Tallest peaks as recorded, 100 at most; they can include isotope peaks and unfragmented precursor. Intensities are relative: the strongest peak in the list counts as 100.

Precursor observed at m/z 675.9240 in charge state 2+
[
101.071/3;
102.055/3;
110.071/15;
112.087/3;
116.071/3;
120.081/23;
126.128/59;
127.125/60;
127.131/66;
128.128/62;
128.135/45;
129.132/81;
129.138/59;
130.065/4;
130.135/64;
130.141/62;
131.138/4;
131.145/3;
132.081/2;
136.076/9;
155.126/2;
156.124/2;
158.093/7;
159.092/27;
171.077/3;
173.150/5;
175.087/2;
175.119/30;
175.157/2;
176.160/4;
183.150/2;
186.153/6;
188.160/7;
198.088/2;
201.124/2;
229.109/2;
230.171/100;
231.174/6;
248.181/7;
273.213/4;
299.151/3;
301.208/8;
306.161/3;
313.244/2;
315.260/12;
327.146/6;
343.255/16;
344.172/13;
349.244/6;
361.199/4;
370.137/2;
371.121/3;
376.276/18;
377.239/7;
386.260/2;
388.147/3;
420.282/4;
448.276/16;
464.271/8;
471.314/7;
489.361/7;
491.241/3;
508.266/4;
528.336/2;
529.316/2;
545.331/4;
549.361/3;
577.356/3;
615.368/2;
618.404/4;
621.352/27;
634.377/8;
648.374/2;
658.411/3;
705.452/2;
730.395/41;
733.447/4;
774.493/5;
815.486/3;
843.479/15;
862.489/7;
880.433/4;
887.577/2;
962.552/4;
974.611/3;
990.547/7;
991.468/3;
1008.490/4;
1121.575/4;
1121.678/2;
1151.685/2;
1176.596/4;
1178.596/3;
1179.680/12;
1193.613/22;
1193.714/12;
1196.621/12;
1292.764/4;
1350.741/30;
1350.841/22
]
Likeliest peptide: [+229.1629]-FSLGVEIK[+229.1629]
Assignment confidence: 99%
Other contenders: n/a
Elemental formula: C58[13C]8H109N11[15N]2O16 | Precursor error: +0.8 ppm | Matched intensity: 62% | Taxon: Homo sapiens | Precursor neutral mass: 1349.833 Da
Annotation: 102.055 -> imm(E) | 120.081 -> imm(F) | 126.128 -> tag reporter | 127.125 -> tag reporter | 127.131 -> tag reporter | 128.128 -> tag reporter | 128.135 -> tag reporter | 129.132 -> tag reporter | 129.138 -> tag reporter | 130.135 -> tag reporter | 130.141 -> tag reporter | 131.138 -> tag reporter | 131.145 -> tag reporter | 230.171 -> whole tag | 231.174 -> whole tag 13C | 349.244 -> a1 | 376.276 -> y1 | 377.239 -> b1 | 464.271 -> b2 | 489.361 -> y2 | 549.361 -> a3 | 577.356 -> b3 | 618.404 -> y3 | 634.377 -> b4 | 705.452 -> a5 | 733.447 -> b5 | 774.493 -> y5 | 862.489 -> b6 | 887.577 -> y6 | 974.611 -> y7 | 1350.841 -> p

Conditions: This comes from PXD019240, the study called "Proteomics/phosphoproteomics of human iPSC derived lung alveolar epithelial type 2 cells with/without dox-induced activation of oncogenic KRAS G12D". Source organism: Homo sapiens. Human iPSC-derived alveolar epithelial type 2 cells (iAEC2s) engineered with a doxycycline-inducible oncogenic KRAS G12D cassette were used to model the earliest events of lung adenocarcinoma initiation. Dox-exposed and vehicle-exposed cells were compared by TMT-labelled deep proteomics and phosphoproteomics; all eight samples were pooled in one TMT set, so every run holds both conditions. Sample details: strain: iPSC line with NKX2-1 GFP and SFTPC tdTomato reporters; material: iPSC-derived alveolar epithelial type 2 cells; genotype: doxycycline-inducible KRAS G12D in AAVS1; extract: whole proteome; tmt mix: doxycycline vs vehicle. enzyme=trypsin. Acquisition was done on Q Exactive HF-X. Processing: isotope clusters collapsed and converted to charge 1; other peaks left as measured.